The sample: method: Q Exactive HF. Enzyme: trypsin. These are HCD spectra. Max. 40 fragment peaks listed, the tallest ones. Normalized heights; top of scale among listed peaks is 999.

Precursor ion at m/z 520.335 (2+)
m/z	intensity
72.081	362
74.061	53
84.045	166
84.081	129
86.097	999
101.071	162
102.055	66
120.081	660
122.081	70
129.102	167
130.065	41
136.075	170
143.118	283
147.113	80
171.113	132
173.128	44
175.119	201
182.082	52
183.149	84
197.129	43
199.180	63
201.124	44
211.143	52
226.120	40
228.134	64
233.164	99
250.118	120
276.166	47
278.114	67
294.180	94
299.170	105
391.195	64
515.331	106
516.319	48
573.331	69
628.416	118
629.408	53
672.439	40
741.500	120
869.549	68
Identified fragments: 175.119: y1+ | 515.331: y4+ | 628.416: y5+ | 741.500: y6+ | 869.549: y7+ | 171.113: b2+ | 299.170: b3+ | 143.118: a2+ | 228.134: int VQ | 72.081: imm. V | 84.045: imm. Q-NH3 | 86.097: imm. L/I | 101.071: imm. Q
Proposed sequence: AVQLINILR
Certainty: 99%
Mods: none
Monoisotopic mass: 1038.6550 Da
Bonds covered: 5 of 8
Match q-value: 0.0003
Protein: 15-cis-phytoene synthase (PANT1444_LOCUS20567, A0A7S0I4T1)
Residues: 185-193
Neutral mass: 1038.655 Da